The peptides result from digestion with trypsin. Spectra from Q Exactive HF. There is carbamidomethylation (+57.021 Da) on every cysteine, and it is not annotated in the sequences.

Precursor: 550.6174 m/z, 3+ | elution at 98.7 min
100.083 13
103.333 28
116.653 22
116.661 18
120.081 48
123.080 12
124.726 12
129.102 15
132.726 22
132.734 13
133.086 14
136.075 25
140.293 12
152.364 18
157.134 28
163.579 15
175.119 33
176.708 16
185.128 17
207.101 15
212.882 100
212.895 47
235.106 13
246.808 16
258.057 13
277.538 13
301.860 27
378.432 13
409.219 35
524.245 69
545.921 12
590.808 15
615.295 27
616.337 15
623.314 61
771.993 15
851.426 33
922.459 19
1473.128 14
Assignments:
  175.119 y(1) +R
  409.219 y(3) +AY
  524.245 y(4) +D
  623.314 y(5) +V
  851.426 y(7) +DI
  922.459 y(8) +A
  185.128 b(2) +AL
  615.295 b(6)
  157.134 a(2)
  136.075 imm(Y)
Best match: ALETAEIADIVDAYR (0.99)
Theoretical neutral mass: 1648.8308 Da
Matched intensity: 36%
Backbone bonds with an ion: 8 of 14
Precursor neutral mass: 1648.830 Da
Order not fixed by the main ion series: A1-L2, E3-E6, D9-I10, A13-Y14